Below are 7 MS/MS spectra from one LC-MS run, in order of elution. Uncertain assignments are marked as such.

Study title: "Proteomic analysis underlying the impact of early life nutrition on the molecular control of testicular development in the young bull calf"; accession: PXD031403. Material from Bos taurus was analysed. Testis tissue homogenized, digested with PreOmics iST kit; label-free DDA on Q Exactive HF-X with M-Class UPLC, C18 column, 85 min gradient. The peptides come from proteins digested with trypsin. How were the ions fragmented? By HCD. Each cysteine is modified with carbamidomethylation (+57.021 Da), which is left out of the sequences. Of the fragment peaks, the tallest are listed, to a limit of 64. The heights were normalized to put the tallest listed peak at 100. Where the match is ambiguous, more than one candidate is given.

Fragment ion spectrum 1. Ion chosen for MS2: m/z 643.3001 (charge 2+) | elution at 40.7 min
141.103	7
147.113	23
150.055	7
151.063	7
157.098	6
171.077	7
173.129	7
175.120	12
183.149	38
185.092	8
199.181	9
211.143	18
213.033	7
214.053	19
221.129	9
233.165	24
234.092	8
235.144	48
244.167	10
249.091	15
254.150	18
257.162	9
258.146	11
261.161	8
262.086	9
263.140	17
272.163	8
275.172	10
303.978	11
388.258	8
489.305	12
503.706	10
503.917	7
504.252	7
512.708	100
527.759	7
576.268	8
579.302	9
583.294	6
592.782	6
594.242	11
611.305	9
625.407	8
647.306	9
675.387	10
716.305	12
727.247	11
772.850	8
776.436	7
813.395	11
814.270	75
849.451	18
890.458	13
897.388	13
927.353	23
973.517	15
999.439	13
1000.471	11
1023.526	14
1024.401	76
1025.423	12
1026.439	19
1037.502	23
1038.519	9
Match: TM[+15.9949]M[+15.9949]NTWTLQK (0.90)
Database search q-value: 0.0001
Annotated peaks: 147.113 is y1+ +K, 275.172 is y2+ +Q, 388.258 is y3+ +L, 489.305 is y4+ +T, 675.387 is y5+ +W, 776.436 is y6+ +T, 1037.502 is y8+ +M[+15.9949]N, 592.782 is y9++ +M[+15.9949], 249.091 is b2+ +TM[+15.9949], 257.162 is y2-H2O+, 258.146 is y2-NH3+, 973.517 is y8-CH4SO+, 185.092 is b2-CH4SO+, 611.305 is parent-CH4SO++

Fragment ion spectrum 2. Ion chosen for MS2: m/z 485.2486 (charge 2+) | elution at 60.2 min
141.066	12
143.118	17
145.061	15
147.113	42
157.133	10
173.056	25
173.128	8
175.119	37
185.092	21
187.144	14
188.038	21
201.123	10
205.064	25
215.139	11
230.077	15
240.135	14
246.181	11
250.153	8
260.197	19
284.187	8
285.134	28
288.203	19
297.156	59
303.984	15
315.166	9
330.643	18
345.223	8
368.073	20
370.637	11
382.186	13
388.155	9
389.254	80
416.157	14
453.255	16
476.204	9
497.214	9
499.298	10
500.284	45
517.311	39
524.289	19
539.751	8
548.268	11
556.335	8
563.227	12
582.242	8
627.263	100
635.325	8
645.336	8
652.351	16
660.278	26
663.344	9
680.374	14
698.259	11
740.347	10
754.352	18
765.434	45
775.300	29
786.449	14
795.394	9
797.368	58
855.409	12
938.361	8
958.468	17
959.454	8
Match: GM[+15.9949]LQFMVK (0.90)
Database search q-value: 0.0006
Annotated peaks: 147.113 is y1+ +K, 246.181 is y2+ +V, 524.289 is y4+ +FM, 652.351 is y5+ +Q, 765.434 is y6+ +L, 205.064 is b2+ +GM[+15.9949], 635.325 is y5-NH3+, 141.066 is b2-CH4SO+
Likely interfering peptide: DPFHYDYQTLR, charge 3, m/z 485.56; its peaks: 175.119 is y1+, 288.203 is y2+, 389.254 is y3+, 497.214 is b4+, 517.311 is y4+, 660.278 is b5+, 680.374 is y5+, 775.300 is b6+, 795.394 is y6+, 958.468 is y7+

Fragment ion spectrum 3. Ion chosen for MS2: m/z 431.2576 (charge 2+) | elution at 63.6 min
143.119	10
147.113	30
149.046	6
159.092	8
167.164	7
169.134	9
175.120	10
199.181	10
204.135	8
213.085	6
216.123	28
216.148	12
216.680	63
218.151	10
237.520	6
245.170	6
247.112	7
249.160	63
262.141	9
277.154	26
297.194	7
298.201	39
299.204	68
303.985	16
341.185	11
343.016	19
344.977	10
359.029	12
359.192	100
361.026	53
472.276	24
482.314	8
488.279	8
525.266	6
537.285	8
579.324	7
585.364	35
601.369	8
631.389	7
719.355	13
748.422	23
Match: LYLLPDK (0.98)
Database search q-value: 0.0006
Annotated peaks: 147.113 is y1+ +K, 262.141 is y2+ +D, 359.192 is y3+ +P, 472.276 is y4+ +L, 585.364 is y5+ +L, 748.422 is y6+ +Y, 277.154 is b2+ +LY, 341.185 is y3-H2O+, 249.160 is a2+

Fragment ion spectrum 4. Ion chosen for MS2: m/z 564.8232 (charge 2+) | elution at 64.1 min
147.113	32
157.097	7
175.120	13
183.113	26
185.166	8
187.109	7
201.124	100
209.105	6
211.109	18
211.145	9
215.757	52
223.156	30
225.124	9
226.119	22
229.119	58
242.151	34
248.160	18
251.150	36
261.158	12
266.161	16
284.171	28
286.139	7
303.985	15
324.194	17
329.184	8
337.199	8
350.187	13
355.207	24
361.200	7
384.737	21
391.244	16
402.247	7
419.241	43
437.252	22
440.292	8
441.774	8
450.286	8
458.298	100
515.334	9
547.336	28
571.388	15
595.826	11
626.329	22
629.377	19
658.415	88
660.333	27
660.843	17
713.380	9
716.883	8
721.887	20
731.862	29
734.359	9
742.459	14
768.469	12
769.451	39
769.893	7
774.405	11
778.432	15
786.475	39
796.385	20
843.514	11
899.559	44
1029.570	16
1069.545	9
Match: VGETLNLNLR (0.90)
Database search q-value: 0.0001
Annotated peaks: 175.120 is y1+ +R, 402.247 is y3+ +NL, 515.334 is y4+ +L, 629.377 is y5+ +N, 742.459 is y6+ +L, 843.514 is y7+ +T, 1029.570 is y9+ +GE, 157.097 is b2+ +VG, 286.139 is b3+ +E
Likely interfering peptide: EVLQSLPLTK, charge 2, m/z 564.34; its peaks: 147.113 is y1+, 229.119 is b2+, 248.160 is y2+, 458.298 is y4+, 571.388 is y5+, 658.415 is y6+, 786.475 is y7+, 899.559 is y8+

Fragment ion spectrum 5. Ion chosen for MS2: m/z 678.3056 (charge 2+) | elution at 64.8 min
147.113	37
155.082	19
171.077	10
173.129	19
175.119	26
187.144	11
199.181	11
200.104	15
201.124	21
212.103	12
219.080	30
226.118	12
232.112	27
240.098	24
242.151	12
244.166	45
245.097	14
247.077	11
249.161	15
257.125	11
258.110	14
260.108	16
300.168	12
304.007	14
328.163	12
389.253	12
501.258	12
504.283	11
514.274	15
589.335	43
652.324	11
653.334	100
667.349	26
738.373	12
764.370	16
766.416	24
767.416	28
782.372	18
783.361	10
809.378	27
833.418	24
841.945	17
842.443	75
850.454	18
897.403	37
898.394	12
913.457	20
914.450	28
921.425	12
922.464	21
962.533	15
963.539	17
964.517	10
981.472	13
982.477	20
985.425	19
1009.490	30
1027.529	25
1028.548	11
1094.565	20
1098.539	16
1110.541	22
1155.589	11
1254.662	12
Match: EQLSDMMM[+15.9949]LNK (0.55) or EQLSDMM[+15.9949]MLNK (0.35)
The site of the modification is ambiguous.
Annotated peaks for the leading candidate: 147.113 is y1+ +K, 652.324 is y5+, 783.361 is y6+ +M, 898.394 is y7+ +D, 985.425 is y8+ +S, 258.110 is b2+ +EQ, 921.425 is y8-CH4SO+, 240.098 is b2-H2O+
Likely interfering peptide: GAAGALM[+15.9949]VYDITR, charge 2, m/z 677.35; its peaks: 175.119 is y1+, 200.104 is b3+, 257.125 is b4+, 328.163 is b5+, 389.253 is y3+, 504.283 is y4+, 667.349 is y5+, 766.416 is y6+, 913.457 is y7+

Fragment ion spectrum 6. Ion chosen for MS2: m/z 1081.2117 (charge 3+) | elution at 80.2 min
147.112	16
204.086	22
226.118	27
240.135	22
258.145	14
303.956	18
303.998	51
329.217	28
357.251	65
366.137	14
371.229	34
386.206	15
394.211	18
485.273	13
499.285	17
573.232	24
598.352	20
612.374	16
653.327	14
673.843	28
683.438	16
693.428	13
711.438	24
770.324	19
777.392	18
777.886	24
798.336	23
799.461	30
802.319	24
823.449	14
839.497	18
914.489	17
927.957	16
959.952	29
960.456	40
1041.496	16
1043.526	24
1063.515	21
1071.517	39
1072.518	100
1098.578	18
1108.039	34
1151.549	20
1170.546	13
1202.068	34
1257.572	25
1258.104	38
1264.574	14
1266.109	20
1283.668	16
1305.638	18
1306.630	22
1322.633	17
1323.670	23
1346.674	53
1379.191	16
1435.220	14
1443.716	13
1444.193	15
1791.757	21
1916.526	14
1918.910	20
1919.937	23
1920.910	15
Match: VTGVQLLQTSAPQPISCDPSTM[+15.9949]THGYVPIK (0.90)
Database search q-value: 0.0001
Annotated peaks: 147.112 is y1+ +K, 357.251 is y3+ +PI, 1346.674 is y12+, 673.843 is y12++, 1918.910 is y17+, 959.952 is y17++, 1072.518 is y19++ +PQ, 1108.039 is y20++ +A, 1151.549 is y21++ +S, 1202.068 is y22++ +T, 1266.109 is y23++ +Q, 1322.633 is y24++ +L, 1379.191 is y25++ +L, 258.145 is b3+ +VTG, 485.273 is b5+ +VQ, 598.352 is b6+ +L, 711.438 is b7+ +L, 839.497 is b8+ +Q, 1043.526 is y9-H2O+, 1443.716 is y13-H2O+, 927.957 is y17-CH4SO++, 1063.515 is y19-H2O++, 1257.572 is y23-NH3++, 240.135 is b3-H2O+, 693.428 is b7-H2O+, 226.118 is int(PQ), 386.206 is int(TGVQ), 394.211 is int(APQP), 573.232 is int(PISCD), 960.456 is y17++ isotope

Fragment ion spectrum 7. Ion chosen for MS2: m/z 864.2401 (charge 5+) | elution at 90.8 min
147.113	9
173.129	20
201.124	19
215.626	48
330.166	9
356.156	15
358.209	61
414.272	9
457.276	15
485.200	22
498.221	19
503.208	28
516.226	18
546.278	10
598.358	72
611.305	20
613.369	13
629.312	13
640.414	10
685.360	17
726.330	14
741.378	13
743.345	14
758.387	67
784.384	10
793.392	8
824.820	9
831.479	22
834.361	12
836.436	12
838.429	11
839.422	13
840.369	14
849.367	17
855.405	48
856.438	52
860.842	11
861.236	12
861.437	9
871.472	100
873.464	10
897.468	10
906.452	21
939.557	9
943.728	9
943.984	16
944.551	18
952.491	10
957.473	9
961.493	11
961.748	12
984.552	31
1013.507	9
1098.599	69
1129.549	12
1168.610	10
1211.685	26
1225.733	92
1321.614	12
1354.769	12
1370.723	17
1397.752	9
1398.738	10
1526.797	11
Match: VTHHAPPLLFDLSRDPSEAHALTPDTEPSFHQVVETVAR (0.60)
Annotated peaks: 685.360 is y12++, 906.452 is y16++, 1013.507 is y18++ +LT, 201.124 is b2+ +VT, 546.278 is b5+ +HHA, 1168.610 is y10-NH3+, 741.378 is y13-NH3++, 173.129 is a2+, 860.842 is parent-NH3^5
Likely interfering peptide: TVEDALNILCPSGPIK, charge 2, m/z 863.96; its peaks: 147.113 is y1+, 330.166 is b3+, 414.272 is y4+, 516.226 is b5+, 598.358 is y6+, 629.312 is b6+, 758.387 is y7+, 856.438 is b8+, 871.472 is y8+, 984.552 is y9+, 1098.599 is y10+, 1129.549 is b10+, 1211.685 is y11+, 1397.752 is y13+